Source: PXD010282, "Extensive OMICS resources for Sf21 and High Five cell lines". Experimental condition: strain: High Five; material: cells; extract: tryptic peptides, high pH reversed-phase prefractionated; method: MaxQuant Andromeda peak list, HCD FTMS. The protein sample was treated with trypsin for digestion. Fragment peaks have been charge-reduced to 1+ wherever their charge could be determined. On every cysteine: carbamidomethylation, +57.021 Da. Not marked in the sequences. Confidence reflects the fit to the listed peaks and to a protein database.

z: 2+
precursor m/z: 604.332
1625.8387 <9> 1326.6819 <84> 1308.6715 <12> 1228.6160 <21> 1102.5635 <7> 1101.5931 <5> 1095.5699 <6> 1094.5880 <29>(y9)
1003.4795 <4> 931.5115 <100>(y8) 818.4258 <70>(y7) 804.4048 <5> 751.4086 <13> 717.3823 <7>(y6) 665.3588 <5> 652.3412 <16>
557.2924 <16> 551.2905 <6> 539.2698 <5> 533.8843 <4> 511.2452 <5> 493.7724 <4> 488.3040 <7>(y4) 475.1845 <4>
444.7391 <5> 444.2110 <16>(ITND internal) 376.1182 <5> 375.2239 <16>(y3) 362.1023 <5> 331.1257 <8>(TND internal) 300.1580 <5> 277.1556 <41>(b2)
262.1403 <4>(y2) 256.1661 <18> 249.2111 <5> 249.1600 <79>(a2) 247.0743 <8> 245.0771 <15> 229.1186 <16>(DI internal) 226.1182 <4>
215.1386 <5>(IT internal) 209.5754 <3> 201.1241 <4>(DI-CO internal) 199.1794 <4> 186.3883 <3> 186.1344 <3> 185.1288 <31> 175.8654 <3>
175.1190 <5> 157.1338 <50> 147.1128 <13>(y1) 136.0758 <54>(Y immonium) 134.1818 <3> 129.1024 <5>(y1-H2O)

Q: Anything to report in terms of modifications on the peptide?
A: None.

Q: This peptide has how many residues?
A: It has 10 residues.

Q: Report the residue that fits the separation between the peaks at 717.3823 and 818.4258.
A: Spacing 101.0435 -> threonine (T), residue mass 101.0477.

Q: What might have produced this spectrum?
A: IYITNDIIDK (confidence 99%)

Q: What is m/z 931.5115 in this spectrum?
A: Peak at m/z 931.5115, assigned y8: the last 8 residues (ITNDIIDK), charge 1+.

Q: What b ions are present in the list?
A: b2.

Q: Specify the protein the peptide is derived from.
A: Zinc finger CCHC domain-containing protein 7 (LOC113501722, A0A7E5WDI5, Trichoplusia ni), residues 787 to 796.